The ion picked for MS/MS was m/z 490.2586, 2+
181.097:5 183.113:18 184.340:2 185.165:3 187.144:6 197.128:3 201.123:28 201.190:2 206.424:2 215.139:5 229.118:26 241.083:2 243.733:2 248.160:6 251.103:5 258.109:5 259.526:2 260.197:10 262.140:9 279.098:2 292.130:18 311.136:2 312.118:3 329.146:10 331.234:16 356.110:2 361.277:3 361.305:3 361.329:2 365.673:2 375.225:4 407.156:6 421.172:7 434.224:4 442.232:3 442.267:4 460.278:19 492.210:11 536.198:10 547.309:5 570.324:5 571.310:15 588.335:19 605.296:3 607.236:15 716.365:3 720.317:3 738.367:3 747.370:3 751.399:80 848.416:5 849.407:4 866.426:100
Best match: LDYQEALK (prob. 99%)
Formula: C44H70N10O15
Theoretical neutral mass: 978.5022 Da
Share of listed intensity explained: 77%
Cleavages seen: 6 of 7
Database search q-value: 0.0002
From protein: Ubiquitin carboxyl-terminal hydrolase 2 (UBP2, Q01476)
Protein positions: 657-664
Neutral mass: 978.503 Da
Stretches of unproven order: L7-K8
Peak labels: a2 (201.12), b2 (229.12), int(DY-CO) (251.10), int(QE) (258.11), y2 (260.20), int(DY) (279.10), int(YQ) (292.13), int(QEA-H2O) (311.14), int(QEA) (329.15), y3 (331.23), int(DYQ) (407.16), int(YQE) (421.17), int(QEAL) (442.23), y4-H2O (442.27), y4 (460.28), int(YQEA) (492.21), int(DYQE) (536.20), y5-H2O (570.32), y5-NH3 (571.31), y5 (588.34), b6 (720.32), y6 (751.40), y7-H2O (848.42), y7-H2O isotope (849.41), y7 (866.43)

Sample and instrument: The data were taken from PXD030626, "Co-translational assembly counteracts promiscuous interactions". Derived from Saccharomyces cerevisiae. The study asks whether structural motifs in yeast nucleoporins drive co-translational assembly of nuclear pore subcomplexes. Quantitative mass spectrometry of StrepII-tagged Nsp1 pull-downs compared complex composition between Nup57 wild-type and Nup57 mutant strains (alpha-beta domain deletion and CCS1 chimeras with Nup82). The protease used was trypsin. Instrument = Orbitrap Fusion Lumos. Where isotope peaks gave a fragment's charge, it was converted to its singly charged m/z.